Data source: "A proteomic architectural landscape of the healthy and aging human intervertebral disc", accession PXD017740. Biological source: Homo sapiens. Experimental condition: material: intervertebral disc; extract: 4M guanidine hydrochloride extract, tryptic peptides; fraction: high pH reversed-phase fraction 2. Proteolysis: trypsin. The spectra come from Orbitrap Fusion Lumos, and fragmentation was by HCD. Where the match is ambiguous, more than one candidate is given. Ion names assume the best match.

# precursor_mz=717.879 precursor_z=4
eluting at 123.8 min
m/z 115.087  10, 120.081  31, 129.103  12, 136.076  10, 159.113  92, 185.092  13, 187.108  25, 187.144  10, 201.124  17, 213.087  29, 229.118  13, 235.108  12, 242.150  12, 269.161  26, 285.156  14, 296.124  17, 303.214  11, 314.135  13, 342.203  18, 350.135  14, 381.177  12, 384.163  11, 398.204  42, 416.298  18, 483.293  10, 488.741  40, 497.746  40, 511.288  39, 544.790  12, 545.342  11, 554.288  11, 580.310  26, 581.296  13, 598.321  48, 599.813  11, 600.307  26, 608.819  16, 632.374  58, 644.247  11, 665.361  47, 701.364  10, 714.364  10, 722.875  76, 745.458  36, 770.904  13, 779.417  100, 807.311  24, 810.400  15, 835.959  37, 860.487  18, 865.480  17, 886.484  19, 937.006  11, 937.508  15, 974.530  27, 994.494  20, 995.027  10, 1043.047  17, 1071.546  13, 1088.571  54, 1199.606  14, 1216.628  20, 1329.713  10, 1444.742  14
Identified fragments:
303.214 → y2
416.298 → y3
545.342 → y4
632.374 → y5
745.458 → y6
860.487 → y7
974.530 → y8
1088.571 → y9
544.790 → y9²⁺
1216.628 → y10
608.819 → y10²⁺
1329.713 → y11
665.361 → y11²⁺
1444.742 → y12
722.875 → y12²⁺
779.417 → y13²⁺
835.959 → y14²⁺
886.484 → y15²⁺
937.006 → y16²⁺
1043.047 → y18²⁺
187.108 → b2
129.103 → y1-H2O
1071.546 → y9-NH3
1199.606 → y10-NH3
600.307 → y10-NH3²⁺
714.364 → y12-NH3²⁺
770.904 → y13-NH3²⁺
159.113 → a2
185.092 → int(SP)
201.124 → int(IS)
213.087 → int(PD)
229.118 → int(LD)
242.150 → int(LQ)
269.161 → int(PK[Carbamyl])
296.124 → int(PDT-H2O)
314.135 → int(PDT)
342.203 → int(LLD)
398.204 → int(PK[Carbamyl]E)
511.288 → int(PK[Carbamyl]EI)
598.321 → int(PK[Carbamyl]EIS)
937.508 → y16²⁺ isotope
Proposed peptides:
1. SVPK[Carbamyl]EISPDTTLLDLQNNDISELRK - 90%
PTMs: carbamylation on K4 | Molecular formula: C122H206N34O45 | Theoretical neutral mass: 2867.4876 Da | Intensity explained: 74% | Cleavages seen: 17 of 24 | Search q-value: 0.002 | Protein: Biglycan (BGN, P21810) | Residues: 83-107 | Stretches of unproven order: S1-V2, P3-S7, P8-D9, R24-K25